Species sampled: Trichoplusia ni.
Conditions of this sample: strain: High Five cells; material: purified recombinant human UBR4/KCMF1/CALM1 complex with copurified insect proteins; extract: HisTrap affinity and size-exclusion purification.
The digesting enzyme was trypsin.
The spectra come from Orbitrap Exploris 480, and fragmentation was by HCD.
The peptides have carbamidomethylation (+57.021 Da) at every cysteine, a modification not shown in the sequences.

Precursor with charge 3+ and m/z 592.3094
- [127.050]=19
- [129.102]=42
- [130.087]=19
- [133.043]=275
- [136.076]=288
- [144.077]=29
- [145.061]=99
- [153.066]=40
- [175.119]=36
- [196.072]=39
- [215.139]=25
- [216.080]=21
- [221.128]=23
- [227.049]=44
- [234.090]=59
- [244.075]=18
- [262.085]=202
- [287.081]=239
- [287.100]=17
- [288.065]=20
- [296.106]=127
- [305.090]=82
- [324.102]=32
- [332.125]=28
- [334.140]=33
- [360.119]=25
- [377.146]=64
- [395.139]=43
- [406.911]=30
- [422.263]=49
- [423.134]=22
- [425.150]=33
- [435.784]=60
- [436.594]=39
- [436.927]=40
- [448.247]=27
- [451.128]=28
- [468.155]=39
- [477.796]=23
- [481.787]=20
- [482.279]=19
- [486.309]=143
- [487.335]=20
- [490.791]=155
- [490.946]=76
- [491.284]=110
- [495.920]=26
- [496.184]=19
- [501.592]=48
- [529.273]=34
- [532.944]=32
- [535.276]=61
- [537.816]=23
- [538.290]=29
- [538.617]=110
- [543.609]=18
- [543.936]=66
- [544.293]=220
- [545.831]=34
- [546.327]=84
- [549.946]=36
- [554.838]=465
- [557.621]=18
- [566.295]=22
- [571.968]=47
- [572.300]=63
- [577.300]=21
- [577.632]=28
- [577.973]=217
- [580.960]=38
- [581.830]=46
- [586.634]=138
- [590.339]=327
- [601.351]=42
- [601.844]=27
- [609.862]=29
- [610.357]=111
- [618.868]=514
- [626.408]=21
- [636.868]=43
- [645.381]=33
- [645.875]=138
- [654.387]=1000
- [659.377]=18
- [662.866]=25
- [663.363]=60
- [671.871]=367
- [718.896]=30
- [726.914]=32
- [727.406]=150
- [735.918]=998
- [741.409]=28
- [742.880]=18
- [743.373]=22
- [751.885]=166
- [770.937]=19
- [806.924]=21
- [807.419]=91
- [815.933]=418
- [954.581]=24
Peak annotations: {"487.335": "y4+", "435.784": "y7++", "486.309": "y8++", "554.838": "y9++", "618.868": "y10++", "654.387": "y11++", "436.594": "y11+++", "735.918": "y12++", "490.946": "y12+++", "815.933": "y13++", "544.293": "y13+++", "145.061": "b1+", "305.090": "b2+", "468.155": "b3+", "129.102": "y1-H2O+", "130.087": "y1-NH3+", "626.408": "y5-NH3+", "954.581": "y8-NH3+", "477.796": "y8-NH3++", "545.831": "y9-H2O++", "546.327": "y9-NH3++", "609.862": "y10-H2O++", "610.357": "y10-NH3++", "645.381": "y11-H2O++", "645.875": "y11-NH3++", "726.914": "y12-H2O++", "727.406": "y12-NH3++", "806.924": "y13-H2O++", "807.419": "y13-NH3++", "287.081": "b2-H2O+", "586.634": "parent-NH3+++", "296.106": "internal CY-CO", "324.102": "internal CY", "395.139": "internal CYA", "133.043": "Imm-C(cam)", "136.076": "Imm-Y", "436.927": "y11+++ isotope", "491.284": "y12+++ isotope"}
Proposed peptides:
1. (+43.01)-TCYAQHTQVRAIRK | very likely, 85%
2. other | long shot, 15%
Molecular formula: C74H123N27O22S | Calculated mass: 1773.9057 Da | Mass error: +0.4 ppm | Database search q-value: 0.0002 | Stretches of unproven order: Q8-R10, A11-K14